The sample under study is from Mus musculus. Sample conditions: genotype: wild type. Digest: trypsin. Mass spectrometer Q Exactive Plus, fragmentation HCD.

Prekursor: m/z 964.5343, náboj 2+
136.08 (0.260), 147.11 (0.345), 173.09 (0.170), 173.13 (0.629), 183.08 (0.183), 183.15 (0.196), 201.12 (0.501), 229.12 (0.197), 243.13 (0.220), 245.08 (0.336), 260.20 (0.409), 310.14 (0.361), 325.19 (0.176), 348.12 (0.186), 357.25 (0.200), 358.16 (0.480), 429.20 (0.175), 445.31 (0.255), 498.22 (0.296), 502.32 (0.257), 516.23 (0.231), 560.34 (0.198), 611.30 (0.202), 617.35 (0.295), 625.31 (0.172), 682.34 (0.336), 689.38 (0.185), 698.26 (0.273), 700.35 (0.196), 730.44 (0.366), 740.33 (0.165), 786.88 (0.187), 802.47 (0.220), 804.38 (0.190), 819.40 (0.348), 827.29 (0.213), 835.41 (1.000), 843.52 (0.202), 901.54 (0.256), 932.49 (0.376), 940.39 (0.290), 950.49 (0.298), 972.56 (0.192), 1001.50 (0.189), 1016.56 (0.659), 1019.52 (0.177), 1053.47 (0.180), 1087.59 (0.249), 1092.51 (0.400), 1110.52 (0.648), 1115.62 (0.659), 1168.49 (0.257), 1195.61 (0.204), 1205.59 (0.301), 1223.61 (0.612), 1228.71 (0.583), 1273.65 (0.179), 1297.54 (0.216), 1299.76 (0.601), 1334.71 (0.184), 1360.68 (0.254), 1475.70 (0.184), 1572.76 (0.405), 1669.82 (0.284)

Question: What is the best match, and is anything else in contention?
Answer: SLADELALVDVLEDK[+57.0215]LK (probable)

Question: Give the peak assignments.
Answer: [(147.11, "y1+"), (173.13, "a2+"), (201.12, "b2+"), (260.20, "y2+"), (358.16, "int(DEL)"), (429.20, "int(LADE)"), (445.31, "y3+"), (498.22, "b5-H2O+"), (516.23, "b5+"), (560.34, "y4+"), (611.30, "b6-H2O+"), (682.34, "b7-H2O+"), (689.38, "y5+"), (700.35, "b7+"), (802.47, "y6+"), (901.54, "y7+"), (1016.56, "y8+"), (1115.62, "y9+"), (1228.71, "y10+"), (1299.76, "y11+")]